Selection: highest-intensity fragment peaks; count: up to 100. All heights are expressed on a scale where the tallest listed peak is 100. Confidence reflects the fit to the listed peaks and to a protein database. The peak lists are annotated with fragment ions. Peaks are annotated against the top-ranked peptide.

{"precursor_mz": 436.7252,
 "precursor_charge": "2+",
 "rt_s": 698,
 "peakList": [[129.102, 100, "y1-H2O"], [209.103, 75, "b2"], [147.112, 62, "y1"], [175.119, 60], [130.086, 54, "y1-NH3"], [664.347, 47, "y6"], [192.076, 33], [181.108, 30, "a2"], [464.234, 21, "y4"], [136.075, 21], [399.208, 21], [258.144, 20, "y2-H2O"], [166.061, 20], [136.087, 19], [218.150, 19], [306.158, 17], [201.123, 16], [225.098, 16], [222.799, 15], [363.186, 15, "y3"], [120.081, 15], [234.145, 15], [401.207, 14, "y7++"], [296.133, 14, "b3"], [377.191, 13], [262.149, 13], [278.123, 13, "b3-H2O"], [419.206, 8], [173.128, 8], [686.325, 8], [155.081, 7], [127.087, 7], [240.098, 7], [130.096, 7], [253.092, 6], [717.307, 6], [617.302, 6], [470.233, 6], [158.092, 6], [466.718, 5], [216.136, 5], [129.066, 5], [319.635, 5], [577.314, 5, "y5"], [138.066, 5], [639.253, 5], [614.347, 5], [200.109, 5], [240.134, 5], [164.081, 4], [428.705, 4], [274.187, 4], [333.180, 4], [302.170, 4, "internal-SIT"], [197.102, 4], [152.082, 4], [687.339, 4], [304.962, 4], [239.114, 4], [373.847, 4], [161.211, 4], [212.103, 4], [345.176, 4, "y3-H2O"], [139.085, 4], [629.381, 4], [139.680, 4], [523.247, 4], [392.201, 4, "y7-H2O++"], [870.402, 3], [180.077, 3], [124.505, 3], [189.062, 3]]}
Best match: AHSITSEK
Estimated confidence: almost certain, 99%
Modified residues: none
Error: -4.7 ppm
Intensity explained: 48%
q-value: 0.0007
Measured neutral mass: 871.436 Da

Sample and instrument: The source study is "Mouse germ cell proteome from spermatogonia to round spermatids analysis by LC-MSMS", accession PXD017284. Organism(s): Mus musculus. Sample details: material: male germ cells; time: round spermatids; fraction: fraction 1. The peptides come from proteins digested with trypsin. Mass spectrometer: Q Exactive HF. Fragmentation method: HCD.